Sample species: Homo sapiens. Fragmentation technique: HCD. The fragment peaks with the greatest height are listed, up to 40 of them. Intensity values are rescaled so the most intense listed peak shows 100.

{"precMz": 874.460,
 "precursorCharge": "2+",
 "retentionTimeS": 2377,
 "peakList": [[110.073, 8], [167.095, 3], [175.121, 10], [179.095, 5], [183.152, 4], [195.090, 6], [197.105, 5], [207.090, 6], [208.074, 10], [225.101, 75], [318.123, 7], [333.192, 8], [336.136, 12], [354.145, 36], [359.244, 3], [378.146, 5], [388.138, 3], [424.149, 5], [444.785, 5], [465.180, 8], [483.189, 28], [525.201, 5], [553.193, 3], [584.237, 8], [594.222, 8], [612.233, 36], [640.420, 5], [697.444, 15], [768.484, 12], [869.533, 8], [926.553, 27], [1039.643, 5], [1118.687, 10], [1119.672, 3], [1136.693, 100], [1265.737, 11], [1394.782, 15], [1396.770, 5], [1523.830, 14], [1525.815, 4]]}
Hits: {"SHEEEPLGTAGPLALAR": 0.99}
Modifications: none | Molecular formula: C75H122N22O26 | Matched intensity: 87% | Order taken from the database: S1-H2, P12-A14, L15-A16
Assigned peaks:
1136.693	y12
225.101	b2
354.145	b3
612.233	b5
483.189	b4
926.553	y10
1394.782	y14
697.444	y7
1523.830	y15
768.484	y8
336.136	b3-18
1265.737	y13
175.121	y1
1118.687	y12-18
869.533	y9
594.222	b5-18
110.073	imm. H
465.180	b4-18
584.237	a5
207.090	b2-18
525.201	int HEEE
640.420	y6
1039.643	y11
197.105	a2
359.244	y3
1119.672	y12-17
388.138	int EEE